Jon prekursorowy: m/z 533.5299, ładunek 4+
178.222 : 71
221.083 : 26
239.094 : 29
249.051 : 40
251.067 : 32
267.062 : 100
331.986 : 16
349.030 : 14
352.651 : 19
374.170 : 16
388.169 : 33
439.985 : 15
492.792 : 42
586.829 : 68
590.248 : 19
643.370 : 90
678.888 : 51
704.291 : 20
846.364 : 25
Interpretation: C(+57.02)RIC(+57.02)NAALSTPQAIMLRR
Certainty: fairly confident, 90%
Mods: carbamidomethylation on C1 and carbamidomethylation on C4
Theoretical neutral mass: 2130.0973 Da
Explained peaks: 352.651 b5^2+, 388.169 b6^2+, 492.792 y8^2+, 586.829 y10^2+, 590.248 b4, 643.370 y11^2+, 678.888 y12^2+, 704.291 b5, 846.364 b7

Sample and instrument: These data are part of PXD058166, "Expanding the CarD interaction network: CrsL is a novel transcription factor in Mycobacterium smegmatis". The sample was taken from Mycolicibacterium smegmatis. Sample details: material: cells; genotype: wild type (untagged); time: exponential phase (6 h); medium: Middlebrook 7H9 with 0.2% glycerol and 0.05% Tween 80; extract: anti-FLAG immunoprecipitation eluate. Proteins were subjected to digestion with trypsin. Mass spectrometer: Orbitrap Fusion Lumos. Fragmentation method: HCD.